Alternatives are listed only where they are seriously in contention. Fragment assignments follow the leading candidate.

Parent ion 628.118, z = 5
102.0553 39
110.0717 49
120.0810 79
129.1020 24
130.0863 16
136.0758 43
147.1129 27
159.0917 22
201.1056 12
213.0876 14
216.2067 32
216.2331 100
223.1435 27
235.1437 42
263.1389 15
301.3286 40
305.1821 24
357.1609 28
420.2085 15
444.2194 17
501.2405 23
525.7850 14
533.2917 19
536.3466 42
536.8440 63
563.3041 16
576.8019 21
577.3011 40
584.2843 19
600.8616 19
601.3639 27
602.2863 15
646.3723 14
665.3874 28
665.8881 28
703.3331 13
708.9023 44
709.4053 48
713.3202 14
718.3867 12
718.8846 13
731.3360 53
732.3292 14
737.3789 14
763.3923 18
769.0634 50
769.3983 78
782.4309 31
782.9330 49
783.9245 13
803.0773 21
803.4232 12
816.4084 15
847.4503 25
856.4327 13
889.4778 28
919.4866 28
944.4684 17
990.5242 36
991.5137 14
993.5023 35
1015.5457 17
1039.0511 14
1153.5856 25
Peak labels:
* 102.0553 = immonium E
* 110.0717 = immonium H
* 120.0810 = immonium F
* 129.1020 = y1-H2O
* 130.0863 = y1-NH3
* 136.0758 = immonium Y
* 147.1129 = y1
* 159.0917 = immonium W
* 305.1821 = y3
* 357.1609 = b7-H2O++
* 420.2085 = y4
* 444.2194 = b4
* 501.2405 = b5
* 533.2917 = y5
* 577.3011 = y10++
* 584.2843 = b6-H2O
* 602.2863 = b6
* 646.3723 = y6
* 703.3331 = a7
* 713.3202 = b7-H2O
* 731.3360 = b7
* 769.0634 = y20+++
* 769.3983 = y20+++ isotope
* 889.4778 = y8
* 990.5242 = y9
* 1039.0511 = y18++
* 1153.5856 = y10
What it could be: {"REGTGTETPMIGDRVFVHYTGWLLDGTK": "very high, 99%"}
Backbone bonds with an ion: 14 of 27 | From protein: Peptidyl-prolyl cis-trans isomerase FKBP4 (Fkbp4, P30416) | Species: Mus musculus | Observed mass: 3135.554 Da | Order not fixed by the main ion series: R1-T4, P9-M10, I11-H18, G21-W22, G26-T27

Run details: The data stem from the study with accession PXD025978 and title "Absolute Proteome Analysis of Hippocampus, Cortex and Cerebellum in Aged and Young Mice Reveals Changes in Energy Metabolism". The specimen is from Mus musculus. The sample: strain: C57BL/10J; extract: SDS lysate, MED FASP LysC and trypsin digest. Digested with trypsin. Instrument: Q Exactive HF (fragmentation by HCD).